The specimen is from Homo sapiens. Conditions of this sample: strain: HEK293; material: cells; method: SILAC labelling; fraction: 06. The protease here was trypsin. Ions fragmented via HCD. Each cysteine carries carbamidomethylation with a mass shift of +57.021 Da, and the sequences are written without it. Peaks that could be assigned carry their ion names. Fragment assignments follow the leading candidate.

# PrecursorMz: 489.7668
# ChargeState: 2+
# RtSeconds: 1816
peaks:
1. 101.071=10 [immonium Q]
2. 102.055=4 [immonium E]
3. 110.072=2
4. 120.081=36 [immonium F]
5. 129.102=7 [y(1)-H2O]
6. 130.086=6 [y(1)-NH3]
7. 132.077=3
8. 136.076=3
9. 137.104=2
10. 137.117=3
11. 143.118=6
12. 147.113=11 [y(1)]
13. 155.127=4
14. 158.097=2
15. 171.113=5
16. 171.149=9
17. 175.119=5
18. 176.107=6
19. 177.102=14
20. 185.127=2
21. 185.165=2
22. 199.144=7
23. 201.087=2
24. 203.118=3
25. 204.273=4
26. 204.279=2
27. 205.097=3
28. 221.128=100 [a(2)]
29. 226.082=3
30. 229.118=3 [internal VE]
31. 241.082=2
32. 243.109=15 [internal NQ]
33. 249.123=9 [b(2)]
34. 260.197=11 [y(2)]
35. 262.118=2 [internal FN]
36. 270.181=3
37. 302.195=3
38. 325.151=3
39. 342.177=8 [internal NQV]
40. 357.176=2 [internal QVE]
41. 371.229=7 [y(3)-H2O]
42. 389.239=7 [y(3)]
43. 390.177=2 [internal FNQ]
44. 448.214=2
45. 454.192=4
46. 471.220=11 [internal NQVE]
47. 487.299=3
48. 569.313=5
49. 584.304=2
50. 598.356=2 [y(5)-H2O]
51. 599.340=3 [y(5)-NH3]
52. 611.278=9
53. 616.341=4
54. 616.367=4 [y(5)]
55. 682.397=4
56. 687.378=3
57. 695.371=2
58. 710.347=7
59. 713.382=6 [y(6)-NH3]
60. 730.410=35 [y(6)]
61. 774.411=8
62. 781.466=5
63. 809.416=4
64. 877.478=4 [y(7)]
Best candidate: TFNQVEIK, 99%
PTMs: none | Intensity explained: 65% | Organism: Homo sapiens | Order taken from the database: Q4-V5